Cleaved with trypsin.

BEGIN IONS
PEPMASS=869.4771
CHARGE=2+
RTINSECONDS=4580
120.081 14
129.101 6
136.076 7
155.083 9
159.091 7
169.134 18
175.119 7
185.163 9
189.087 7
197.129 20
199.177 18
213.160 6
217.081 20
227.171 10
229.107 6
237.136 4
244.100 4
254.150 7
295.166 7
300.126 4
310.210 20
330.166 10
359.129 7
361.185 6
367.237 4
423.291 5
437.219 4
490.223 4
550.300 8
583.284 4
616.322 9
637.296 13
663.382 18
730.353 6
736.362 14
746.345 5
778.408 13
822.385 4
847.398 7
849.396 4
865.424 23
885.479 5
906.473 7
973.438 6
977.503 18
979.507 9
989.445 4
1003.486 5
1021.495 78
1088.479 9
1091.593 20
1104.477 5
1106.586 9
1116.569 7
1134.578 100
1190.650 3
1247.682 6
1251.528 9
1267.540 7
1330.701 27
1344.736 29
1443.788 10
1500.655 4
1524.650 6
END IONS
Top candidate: HVAELLDQDLPVLIY
ID confidence: 99%
Elemental formula: C81H128N18O24
Calculated mass: 1736.9349 Da
Matched intensity: 41%
Backbone bonds with an ion: 11 of 14
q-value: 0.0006
Measured neutral mass: 1736.940 Da
Specificity: one end was not made by the enzyme
Peak identities:
mz,ion
136.076,imm Y
237.136,b2
295.166,y2
437.219,b4
550.300,b5
616.322,b11^2
663.382,b6
778.408,b7
906.473,b8
1003.486,b9-H2O
1021.495,b9
1106.586,a10
1116.569,b10-H2O
1134.578,b10
1330.701,b12
1443.788,b13